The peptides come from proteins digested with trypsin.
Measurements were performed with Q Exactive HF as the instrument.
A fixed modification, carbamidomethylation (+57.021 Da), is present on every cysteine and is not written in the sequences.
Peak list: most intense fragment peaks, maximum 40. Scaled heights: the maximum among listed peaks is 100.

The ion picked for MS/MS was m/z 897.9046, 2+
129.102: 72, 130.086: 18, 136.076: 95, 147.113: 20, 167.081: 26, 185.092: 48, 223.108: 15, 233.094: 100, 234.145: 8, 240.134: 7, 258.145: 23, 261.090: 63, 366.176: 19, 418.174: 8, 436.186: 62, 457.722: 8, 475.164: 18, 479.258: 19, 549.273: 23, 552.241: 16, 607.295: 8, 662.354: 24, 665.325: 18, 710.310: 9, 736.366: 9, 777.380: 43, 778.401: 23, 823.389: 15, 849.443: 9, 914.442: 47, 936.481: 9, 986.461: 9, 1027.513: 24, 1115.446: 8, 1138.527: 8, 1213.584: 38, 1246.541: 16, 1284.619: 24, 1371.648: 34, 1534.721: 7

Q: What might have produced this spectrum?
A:
1. EMYSAGELHDLICEK, probability 0.99

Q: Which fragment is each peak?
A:
147.113,y1
436.186,y3
549.273,y4
662.354,y5
777.380,y6
914.442,y7
457.722,y7 2+
1027.513,y8
1213.584,y10
607.295,y10 2+
1284.619,y11
1371.648,y12
1534.721,y13
261.090,b2
1246.541,b11
129.102,y1-H2O
130.086,y1-NH3
258.145,y2-H2O
418.174,y3-H2O
1115.446,b10-H2O
233.094,a2
366.176,LHD internal
479.258,LHDL internal
136.076,imm(Y)